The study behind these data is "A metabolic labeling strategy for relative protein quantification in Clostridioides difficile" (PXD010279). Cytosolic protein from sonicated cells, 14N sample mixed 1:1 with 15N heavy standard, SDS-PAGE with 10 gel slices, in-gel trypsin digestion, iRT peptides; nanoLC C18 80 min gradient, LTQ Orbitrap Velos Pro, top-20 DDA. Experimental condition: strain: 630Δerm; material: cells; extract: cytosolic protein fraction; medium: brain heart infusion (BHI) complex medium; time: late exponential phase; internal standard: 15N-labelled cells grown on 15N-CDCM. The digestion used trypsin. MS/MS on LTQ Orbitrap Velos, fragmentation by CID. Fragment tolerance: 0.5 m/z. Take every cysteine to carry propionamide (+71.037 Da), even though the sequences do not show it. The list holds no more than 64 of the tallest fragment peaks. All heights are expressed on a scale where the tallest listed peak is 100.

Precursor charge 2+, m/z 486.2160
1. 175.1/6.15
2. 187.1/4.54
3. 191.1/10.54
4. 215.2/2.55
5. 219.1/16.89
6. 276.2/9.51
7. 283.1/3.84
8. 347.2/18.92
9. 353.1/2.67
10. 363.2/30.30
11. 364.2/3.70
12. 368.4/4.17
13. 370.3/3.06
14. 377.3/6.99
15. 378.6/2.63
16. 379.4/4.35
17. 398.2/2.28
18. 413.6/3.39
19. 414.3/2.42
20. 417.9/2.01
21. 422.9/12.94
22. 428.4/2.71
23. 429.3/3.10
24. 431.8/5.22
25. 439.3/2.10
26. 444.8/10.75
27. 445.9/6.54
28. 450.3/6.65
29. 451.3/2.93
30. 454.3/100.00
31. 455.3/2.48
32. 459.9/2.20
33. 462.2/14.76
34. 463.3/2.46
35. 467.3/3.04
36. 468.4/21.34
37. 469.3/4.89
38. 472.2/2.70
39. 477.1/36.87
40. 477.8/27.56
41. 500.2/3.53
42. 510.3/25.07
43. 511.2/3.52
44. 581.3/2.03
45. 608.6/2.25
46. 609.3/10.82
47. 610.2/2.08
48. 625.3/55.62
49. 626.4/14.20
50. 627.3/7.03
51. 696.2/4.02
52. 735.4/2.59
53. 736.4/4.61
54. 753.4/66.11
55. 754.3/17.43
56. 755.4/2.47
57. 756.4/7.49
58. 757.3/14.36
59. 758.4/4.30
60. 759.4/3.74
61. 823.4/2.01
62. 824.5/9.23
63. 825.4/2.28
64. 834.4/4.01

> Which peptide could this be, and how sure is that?
M[Oxidation]AQDFSTR (secure)

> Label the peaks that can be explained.
175.1 y1; 191.1 a2; 219.1 b2; 276.2 y2; 347.2 b3; 363.2 y3; 364.2 y3 iso1; 462.2 b4; 463.3 b4 iso1; 477.1 precursor-18(2+); 510.3 y4; 511.2 y4 iso1; 581.3 a5; 609.3 b5; 610.2 b5 iso1; 625.3 y5; 626.4 y5 iso1; 696.2 b6; 735.4 y6-18; 736.4 y6-17; 753.4 y6; 754.3 y6 iso1; 824.5 y7; 825.4 y7 iso1

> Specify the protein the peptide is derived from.
DNA gyrase subunit A (gyrA, Q18C90), residues 91 to 98.